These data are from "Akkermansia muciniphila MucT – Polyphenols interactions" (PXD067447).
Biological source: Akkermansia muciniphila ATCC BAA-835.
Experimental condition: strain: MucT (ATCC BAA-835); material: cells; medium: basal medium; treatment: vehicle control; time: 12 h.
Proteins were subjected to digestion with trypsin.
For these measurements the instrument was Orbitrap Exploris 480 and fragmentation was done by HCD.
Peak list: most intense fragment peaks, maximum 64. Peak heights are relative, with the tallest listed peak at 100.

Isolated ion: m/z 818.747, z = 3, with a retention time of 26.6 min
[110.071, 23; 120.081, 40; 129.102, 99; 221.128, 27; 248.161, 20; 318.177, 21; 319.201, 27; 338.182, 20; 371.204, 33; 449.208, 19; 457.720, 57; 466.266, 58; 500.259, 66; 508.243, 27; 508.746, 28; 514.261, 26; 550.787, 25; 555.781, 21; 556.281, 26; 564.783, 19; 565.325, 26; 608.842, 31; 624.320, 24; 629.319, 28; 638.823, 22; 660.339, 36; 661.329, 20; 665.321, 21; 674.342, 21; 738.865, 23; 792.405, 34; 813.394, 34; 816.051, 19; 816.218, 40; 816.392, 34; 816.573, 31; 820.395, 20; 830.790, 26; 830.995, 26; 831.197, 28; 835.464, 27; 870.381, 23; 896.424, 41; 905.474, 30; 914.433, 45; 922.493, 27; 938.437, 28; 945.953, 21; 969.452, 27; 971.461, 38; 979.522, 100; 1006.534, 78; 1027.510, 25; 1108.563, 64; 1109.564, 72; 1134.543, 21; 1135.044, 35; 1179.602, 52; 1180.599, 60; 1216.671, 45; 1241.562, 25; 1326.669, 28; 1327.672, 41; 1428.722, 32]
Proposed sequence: RVDEKGNDITFAEGSGNVVFATK
Reliability: confident
Formula: C106H168N30O37 | Theoretical neutral mass: 2453.2187 Da | Share of listed intensity explained: 50% | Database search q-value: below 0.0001 | Species: Akkermansia muciniphila | Observed mass: 2453.219 Da | Order not fixed by the main ion series: R1-D3, E4-D8, G16-V19, T22-K23
What each peak is: b2-NH3++ 120.081; y1-H2O 129.102; y2 248.161; y3 319.201; b3 371.204; b8-NH3++ 449.208; b8++ 457.720; y4 466.266; b9++ 514.261; b10-H2O++ 555.781; b10-H2O++ M+1 556.281; b10++ 564.783; b11-H2O++ 629.319; b12-NH3++ 665.321; y8 835.464; b8-H2O 896.424; y9-NH3 905.474; b8 914.433; y9 922.493; y10 979.522; b9 1027.510; y11 1108.563; y11 M+1 1109.564; y12 1179.602; y12 M+1 1180.599; y13 1326.669; y13 M+1 1327.672
Likely also present: SIHSVECNVGTNPITIETGKMAR/3 at m/z 819.75, with b3 338.182; y7 792.405; b8 870.381; b9 969.452; y9 1006.534; y11 1216.671; b12 1241.562